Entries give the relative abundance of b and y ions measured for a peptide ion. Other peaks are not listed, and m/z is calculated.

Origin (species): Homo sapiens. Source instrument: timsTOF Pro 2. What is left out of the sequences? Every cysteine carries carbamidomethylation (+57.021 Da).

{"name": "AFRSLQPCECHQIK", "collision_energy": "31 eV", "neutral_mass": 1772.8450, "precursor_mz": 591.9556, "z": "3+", "ions": [[231.627, 34.94, "b4++"], [288.169, 28.37, "b5++"], [352.198, 20.07, "b6++"], [375.214, 24.05, "b3"], [388.255, 34.25, "y3"], [462.246, 16.43, "b4"], [487.713, 22.49, "y7++"], [525.314, 10.72, "y4"], [536.239, 100.00, "y8++"], [545.261, 34.42, "b9++"], [575.330, 19.03, "b5"], [600.268, 19.73, "y9++"], [685.345, 20.24, "y5"], [693.806, 10.90, "b11++"], [703.389, 50.20, "b6"], [757.835, 27.34, "b12++"], [814.377, 23.54, "b13++"], [814.388, 44.97, "y6"], [851.911, 19.73, "y13++"], [960.472, 8.83, "b8"], [974.418, 10.55, "y7"], [1071.471, 18.86, "y8"], [1089.515, 9.52, "b9"], [1249.545, 13.84, "b10"]]}

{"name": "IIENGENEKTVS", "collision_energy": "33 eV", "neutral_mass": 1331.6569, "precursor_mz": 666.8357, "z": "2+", "ions": [[227.175, 89.60, "b2"], [306.166, 50.88, "y3"], [356.218, 21.96, "b3"], [434.261, 41.04, "y4"], [470.261, 40.45, "b4"], [527.282, 35.25, "b5"], [563.304, 100.00, "y5"], [806.389, 45.09, "y7"], [863.411, 36.99, "y8"], [899.411, 27.73, "b8"], [977.453, 62.45, "y9"], [1027.505, 49.12, "b9"], [1106.496, 67.63, "y10"], [1128.553, 40.45, "b10"], [1219.580, 33.52, "y11"], [1227.622, 30.64, "b11"]]}

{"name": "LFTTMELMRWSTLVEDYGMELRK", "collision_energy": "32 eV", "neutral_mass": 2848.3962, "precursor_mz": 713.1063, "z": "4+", "ions": [[448.737, 100.00, "y7++"], [545.341, 51.71, "y4"], [570.771, 90.53, "y9++"], [620.306, 57.76, "y10++"], [733.403, 64.65, "y6"], [896.466, 51.71, "y7"], [1011.493, 58.64, "y8"], [1140.535, 71.53, "y9"], [1239.604, 68.95, "y10"]]}

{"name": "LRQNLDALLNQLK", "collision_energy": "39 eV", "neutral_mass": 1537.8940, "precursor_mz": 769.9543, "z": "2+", "ions": [[260.197, 57.81, "y2"], [502.298, 38.70, "y4"], [512.294, 36.69, "b4"], [615.382, 48.24, "y5"], [625.378, 53.76, "b5"], [740.405, 25.12, "b6"], [799.504, 100.00, "y7"], [811.442, 5.03, "b7"], [914.531, 25.63, "y8"], [924.526, 39.18, "b8"], [1037.610, 22.61, "b9"], [1151.653, 20.61, "b10"], [1269.716, 41.21, "y11"], [1279.712, 31.15, "b11"]]}

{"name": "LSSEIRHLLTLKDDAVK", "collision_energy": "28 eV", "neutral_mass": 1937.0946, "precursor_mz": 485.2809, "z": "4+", "ions": [[317.218, 71.09, "y3"], [338.187, 87.35, "y6++"], [412.225, 74.07, "b7++"], [417.198, 5.42, "b4"], [432.245, 82.52, "y4"], [445.253, 58.45, "y8++"], [468.767, 70.46, "b8++"], [501.795, 90.38, "y9++"], [547.272, 72.27, "y5"], [558.337, 100.00, "y10++"], [575.833, 64.45, "b10++"], [675.367, 48.19, "y6"], [686.383, 39.77, "b6"], [704.917, 70.46, "y12++"], [761.459, 45.19, "y13++"], [788.451, 43.38, "y7"], [823.442, 60.84, "b7"], [825.981, 98.19, "y14++"], [889.499, 54.83, "y8"], [936.526, 59.03, "b8"], [1002.583, 33.74, "y9"], [1150.658, 43.97, "b10"]]}

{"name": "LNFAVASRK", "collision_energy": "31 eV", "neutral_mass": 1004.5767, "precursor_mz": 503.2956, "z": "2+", "ions": [[228.134, 15.34, "b2"], [303.214, 14.86, "y2"], [375.203, 30.69, "b3"], [390.246, 13.77, "y3"], [446.240, 11.21, "b4"], [461.283, 47.27, "y4"], [545.308, 11.45, "b5"], [560.352, 100.00, "y5"], [631.389, 63.23, "y6"], [778.457, 17.30, "y7"], [892.500, 15.83, "y8"]]}

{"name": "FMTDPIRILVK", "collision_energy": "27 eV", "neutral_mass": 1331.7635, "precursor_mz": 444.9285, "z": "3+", "ions": [[246.181, 21.15, "y2"], [419.797, 100.00, "y7++"], [477.311, 24.50, "y8++"], [495.191, 12.63, "b4"], [527.835, 40.94, "y9++"], [593.355, 30.74, "y10++"], [593.836, 19.48, "b10++"], [628.450, 10.20, "y5"], [741.535, 14.76, "y6"], [838.587, 47.63, "y7"], [861.429, 3.35, "b7"], [953.614, 16.59, "y8"], [974.513, 5.33, "b8"], [1054.662, 10.20, "y9"], [1087.597, 14.76, "b9"]]}

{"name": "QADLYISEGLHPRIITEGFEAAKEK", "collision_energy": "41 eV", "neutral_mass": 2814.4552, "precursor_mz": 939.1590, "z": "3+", "ions": [[276.155, 39.06, "y2"], [315.130, 23.72, "b3"], [404.250, 45.26, "y3"], [428.214, 37.60, "b4"], [475.287, 24.08, "y4"], [591.277, 50.34, "b5"], [704.361, 27.00, "b6"], [740.881, 9.49, "b13++"], [791.393, 22.63, "b7"], [794.938, 100.00, "y14++"], [797.423, 39.06, "b14++"], [822.436, 23.00, "y7"], [853.965, 19.70, "b15++"], [863.468, 39.40, "y15++"], [879.457, 38.70, "y8"], [920.010, 32.13, "y16++"], [920.436, 20.07, "b8"], [948.521, 51.46, "y17++"], [1013.042, 42.70, "y18++"], [1056.558, 49.27, "y19++"], [1071.055, 43.07, "b19++"], [1090.542, 39.40, "b10"], [1113.100, 7.30, "y20++"], [1171.095, 42.33, "b21++"], [1194.632, 37.96, "y21++"], [1206.613, 51.46, "b22++"], [1251.174, 35.03, "y22++"], [1270.661, 12.77, "b23++"], [1308.687, 18.62, "y23++"], [1344.206, 40.87, "y24++"]]}

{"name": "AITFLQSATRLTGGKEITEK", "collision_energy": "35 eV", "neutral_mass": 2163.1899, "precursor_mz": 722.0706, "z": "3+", "ions": [[286.176, 44.24, "b3"], [377.203, 25.73, "y3"], [433.245, 41.99, "b4"], [490.287, 14.89, "y4"], [545.306, 27.32, "b10++"], [546.329, 30.03, "b5"], [619.330, 15.80, "y5"], [652.372, 18.74, "b12++"], [666.878, 30.69, "y12++"], [674.387, 13.77, "b6"], [702.396, 23.47, "y13++"], [745.912, 53.96, "y14++"], [747.425, 6.55, "y6"], [809.942, 42.68, "y15++"], [861.468, 23.25, "y8"], [866.484, 28.00, "y16++"], [894.504, 23.25, "b17++"], [940.018, 13.32, "y17++"], [945.028, 2.26, "b18++"], [962.515, 16.48, "y9"], [990.542, 100.00, "y18++"], [1047.084, 11.96, "y19++"], [1075.599, 19.41, "y10"], [1490.817, 9.93, "y14"]]}

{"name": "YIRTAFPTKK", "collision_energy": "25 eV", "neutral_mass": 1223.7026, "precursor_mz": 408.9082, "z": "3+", "ions": [[275.208, 48.07, "y2"], [376.255, 34.89, "y3"], [433.256, 26.37, "b3"], [473.308, 99.61, "y4"], [474.785, 46.90, "y8++"], [531.327, 42.63, "y9++"], [534.303, 34.89, "b4"], [605.341, 100.00, "b5"], [620.377, 33.33, "y5"], [752.409, 34.89, "b6"], [950.509, 13.56, "b8"]]}

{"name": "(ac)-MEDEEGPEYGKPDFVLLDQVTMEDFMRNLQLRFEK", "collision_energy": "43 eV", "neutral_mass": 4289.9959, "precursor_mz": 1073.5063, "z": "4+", "ions": [[303.101, 71.24, "b2"], [410.737, 100.00, "y6++"], [418.128, 41.77, "b3"], [547.170, 94.53, "b4"], [667.872, 58.89, "y10++"], [676.213, 76.03, "b5"], [733.234, 33.57, "b6"], [760.298, 95.90, "b13++"], [798.919, 95.90, "y12++"], [863.441, 74.66, "y13++"], [883.367, 80.81, "b15++"], [928.961, 70.56, "y14++"], [939.909, 65.09, "b16++"], [959.330, 50.00, "b8"], [979.485, 58.20, "y15++"], [996.451, 54.79, "b17++"], [1029.019, 53.42, "y16++"], [1093.048, 58.89, "y17++"], [1150.562, 95.21, "y18++"], [1203.696, 30.81, "y9"], [1207.104, 47.95, "y19++"], [1263.646, 39.72, "y20++"], [1492.754, 34.25, "y24++"]]}

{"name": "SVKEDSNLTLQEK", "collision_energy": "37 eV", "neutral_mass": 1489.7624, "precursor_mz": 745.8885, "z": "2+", "ions": [[276.155, 48.97, "y2"], [315.203, 57.91, "b3"], [404.214, 45.51, "y3"], [444.245, 72.41, "b4"], [517.298, 66.21, "y4"], [559.272, 100.00, "b5"], [618.346, 60.69, "y5"], [646.304, 55.86, "b6"], [731.430, 74.46, "y6"], [760.347, 77.25, "b7"], [845.473, 74.46, "y7"], [873.431, 42.07, "b8"], [932.505, 41.38, "y8"], [974.479, 37.23, "b9"], [1047.532, 49.66, "y9"], [1087.563, 45.51, "b10"], [1176.574, 47.58, "y10"], [1215.622, 50.34, "b11"], [1304.669, 54.49, "y11"], [1344.664, 24.13, "b12"]]}

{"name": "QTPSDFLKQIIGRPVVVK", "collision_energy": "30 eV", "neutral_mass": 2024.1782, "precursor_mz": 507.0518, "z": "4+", "ions": [[246.181, 61.33, "y2"], [271.189, 69.87, "y5++"], [377.750, 92.97, "y7++"], [541.371, 31.67, "y5"], [554.864, 100.00, "y10++"], [618.911, 81.40, "y11++"], [754.493, 55.76, "y7"], [806.501, 55.76, "y14++"], [850.017, 33.67, "y15++"], [867.577, 50.24, "y8"], [898.543, 61.33, "y16++"], [980.661, 41.21, "y9"], [1108.720, 59.81, "y10"], [1236.815, 38.70, "y11"]]}

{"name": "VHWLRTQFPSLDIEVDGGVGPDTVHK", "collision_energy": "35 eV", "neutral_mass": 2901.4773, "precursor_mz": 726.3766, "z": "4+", "ions": [[237.135, 25.73, "b2"], [284.172, 27.98, "y2"], [383.240, 20.90, "y3"], [423.214, 14.79, "b3"], [426.732, 47.90, "y8++"], [484.288, 8.68, "y4"], [534.791, 41.48, "b8++"], [583.317, 27.66, "b9++"], [599.315, 16.08, "y5"], [655.323, 29.91, "y13++"], [683.375, 39.87, "b11++"], [692.399, 29.91, "b5"], [696.367, 36.01, "y6"], [740.888, 76.22, "b12++"], [753.389, 33.13, "y7"], [797.430, 38.92, "b13++"], [852.457, 38.57, "y8"], [861.952, 100.00, "b14++"], [869.436, 35.38, "y17++"], [909.479, 19.62, "y9"], [911.486, 27.00, "b15++"], [917.963, 54.35, "y18++"], [921.505, 24.76, "b7"], [966.500, 32.79, "y10"], [997.510, 17.69, "b17++"], [1026.021, 24.44, "b18++"], [1055.526, 18.65, "y20++"], [1068.574, 22.83, "b8"], [1081.527, 10.93, "y11"], [1104.066, 35.38, "b20++"], [1252.659, 13.50, "b10"]]}